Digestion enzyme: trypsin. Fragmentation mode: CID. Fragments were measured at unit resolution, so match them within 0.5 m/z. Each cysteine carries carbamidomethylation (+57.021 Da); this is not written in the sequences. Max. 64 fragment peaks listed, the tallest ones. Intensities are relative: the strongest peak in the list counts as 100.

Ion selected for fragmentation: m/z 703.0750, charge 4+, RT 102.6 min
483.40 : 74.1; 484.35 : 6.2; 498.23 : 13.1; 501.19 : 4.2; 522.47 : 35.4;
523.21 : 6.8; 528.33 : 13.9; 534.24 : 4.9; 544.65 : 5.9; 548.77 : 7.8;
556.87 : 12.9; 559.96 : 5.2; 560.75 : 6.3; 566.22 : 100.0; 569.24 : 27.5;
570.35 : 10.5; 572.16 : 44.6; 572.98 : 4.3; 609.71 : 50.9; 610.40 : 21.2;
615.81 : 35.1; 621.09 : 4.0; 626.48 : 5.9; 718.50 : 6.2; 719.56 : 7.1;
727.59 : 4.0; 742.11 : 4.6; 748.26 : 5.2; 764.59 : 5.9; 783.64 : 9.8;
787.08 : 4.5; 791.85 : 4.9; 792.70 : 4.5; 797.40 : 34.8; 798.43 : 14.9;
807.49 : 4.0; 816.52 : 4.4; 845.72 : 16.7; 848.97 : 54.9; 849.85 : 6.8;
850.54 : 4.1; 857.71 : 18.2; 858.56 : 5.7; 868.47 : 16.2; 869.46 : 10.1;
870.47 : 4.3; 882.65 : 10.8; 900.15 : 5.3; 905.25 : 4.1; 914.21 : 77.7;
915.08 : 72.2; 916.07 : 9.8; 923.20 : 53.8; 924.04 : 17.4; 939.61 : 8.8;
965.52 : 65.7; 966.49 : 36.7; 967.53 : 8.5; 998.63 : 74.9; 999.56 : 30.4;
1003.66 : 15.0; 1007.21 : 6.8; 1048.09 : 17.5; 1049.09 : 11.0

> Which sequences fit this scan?
1. QM[+15.9949]DQWVELNRHEMMPAVEASTYK, 95%

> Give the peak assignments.
  483.40 y9²⁺
  498.23 y4
  501.19 b4-H2O
  528.33 b12³⁺
  569.24 y5
  570.35 y5 isotope
  572.16 b13³⁺
  615.81 b14³⁺
  727.59 b11²⁺
  791.85 b12²⁺
  797.40 y7
  798.43 y7 isotope
  845.72 y21³⁺
  850.54 y8-H2O
  857.71 b13²⁺
  868.47 y8
  869.46 y8 isotope
  882.65 y15²⁺
  923.20 b14²⁺
  965.52 y9
  966.49 y9 isotope
  1003.66 y17²⁺